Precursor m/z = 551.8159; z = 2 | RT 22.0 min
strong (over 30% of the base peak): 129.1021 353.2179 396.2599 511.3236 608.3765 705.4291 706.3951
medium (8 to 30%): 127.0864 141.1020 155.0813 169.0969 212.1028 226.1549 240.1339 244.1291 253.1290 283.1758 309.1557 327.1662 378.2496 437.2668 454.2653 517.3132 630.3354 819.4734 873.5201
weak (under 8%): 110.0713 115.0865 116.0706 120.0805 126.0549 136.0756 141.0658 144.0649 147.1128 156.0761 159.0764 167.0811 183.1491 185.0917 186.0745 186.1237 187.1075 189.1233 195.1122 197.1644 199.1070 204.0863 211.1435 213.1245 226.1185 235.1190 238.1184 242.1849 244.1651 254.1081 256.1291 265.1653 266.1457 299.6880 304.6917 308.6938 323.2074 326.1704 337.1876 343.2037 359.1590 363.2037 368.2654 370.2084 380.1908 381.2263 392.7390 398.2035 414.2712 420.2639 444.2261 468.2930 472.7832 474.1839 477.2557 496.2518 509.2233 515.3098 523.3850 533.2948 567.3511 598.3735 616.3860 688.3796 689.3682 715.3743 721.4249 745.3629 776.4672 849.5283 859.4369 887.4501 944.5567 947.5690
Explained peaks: 189.1233 = y2 +VA, 414.2712 = y4 +PK, 511.3236 = y5 +P, 608.3765 = y6 +P, 304.6917 = y6 2+, 705.4291 = y7 +P, 353.2179 = y7 2+, 776.4672 = y8 +A, 873.5201 = y9 +P, 437.2668 = y9 2+, 944.5567 = y10 +A, 472.7832 = y10 2+, 159.0764 = b2 +AS, 327.1662 = b4 +AP, 398.2035 = b5 +A, 689.3682 = b8 +PPP, 396.2599 = y4-H2O, 141.0658 = b2-H2O, 212.1028 = b3-H2O, 309.1557 = b4-H2O, 380.1908 = b5-H2O, 370.2084 = a5, 238.1184 = SAP-H2O internal, 240.1339 = APA internal, 256.1291 = SAP internal, 323.2074 = PPK internal, 337.1876 = APAP internal, 363.2037 = PAPP internal, 420.2639 = PPPK internal, 517.3132 = PPPPK internal, 616.3860 = PPPPKV internal
Proposed sequence: ASAPAPPPPKVA (near certain, 99%)
Modifications: none; Formula: C51H83N13O14; Precursor mass error: -0.9 ppm; Share of listed intensity explained: 47%; Cleavages seen: 8 of 11; Protein: Dihydrolipoamide acetyltransferase component of pyruvate dehydrogenase complex (LOC103512808, A0A3Q0J0I9); Position in protein: 169-180; Observed mass: 1101.617 Da; Residues whose order the peaks leave open: A1-S2, P9-K10, V11-A12

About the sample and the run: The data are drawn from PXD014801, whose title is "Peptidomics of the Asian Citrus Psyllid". Organism of origin: Diaphorina citri. No protease digestion was performed before the peptides were measured. The mass spectrometer was Orbitrap Fusion Lumos.